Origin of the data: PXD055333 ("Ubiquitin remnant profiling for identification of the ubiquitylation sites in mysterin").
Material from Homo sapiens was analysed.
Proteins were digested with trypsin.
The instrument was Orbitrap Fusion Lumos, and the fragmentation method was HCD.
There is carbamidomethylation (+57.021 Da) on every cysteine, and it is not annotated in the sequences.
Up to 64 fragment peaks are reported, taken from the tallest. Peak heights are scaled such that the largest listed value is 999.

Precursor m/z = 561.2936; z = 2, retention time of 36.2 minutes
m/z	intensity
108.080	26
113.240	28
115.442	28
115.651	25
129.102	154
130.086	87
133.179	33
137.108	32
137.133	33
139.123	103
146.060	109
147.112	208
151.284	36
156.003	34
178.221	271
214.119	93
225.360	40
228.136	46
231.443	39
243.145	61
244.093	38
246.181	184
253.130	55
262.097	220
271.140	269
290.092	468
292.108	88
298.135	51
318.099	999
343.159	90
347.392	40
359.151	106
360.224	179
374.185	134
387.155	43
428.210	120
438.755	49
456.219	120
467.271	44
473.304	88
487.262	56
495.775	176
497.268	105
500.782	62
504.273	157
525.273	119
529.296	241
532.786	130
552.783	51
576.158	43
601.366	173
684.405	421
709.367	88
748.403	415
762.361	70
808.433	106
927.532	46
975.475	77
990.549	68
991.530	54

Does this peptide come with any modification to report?
Yes, the peptide carries a diglycine remnant of ubiquitin on K2 and oxidation on M3.

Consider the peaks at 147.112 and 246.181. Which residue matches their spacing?
The gap amounts to 99.069; the matching residue is valine (V) at residue mass 99.068.

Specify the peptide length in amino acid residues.
8 residues long.

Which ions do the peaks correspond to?
m/z 129.102: y1-H2O
m/z 130.086: y1-NH3
m/z 147.112: y1
m/z 246.181: y2
m/z 360.224: y3
m/z 374.185: b2
m/z 473.304: y4
m/z 487.262: y7-NH3++
m/z 495.775: y7++
m/z 529.296: p-CH4SO++
m/z 552.783: p-NH3++
m/z 601.366: y5
m/z 684.405: y6-CH4SO
m/z 748.403: y6
m/z 762.361: b5
m/z 975.475: b7
m/z 990.549: y7

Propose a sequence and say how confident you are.
MK(+114.04)M(+15.99)QLNVK - confident

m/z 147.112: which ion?
Ion: y1. m/z: 147.112. Corresponds to the last residue (K), charge 1+.

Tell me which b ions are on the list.
b2, b5 and b7.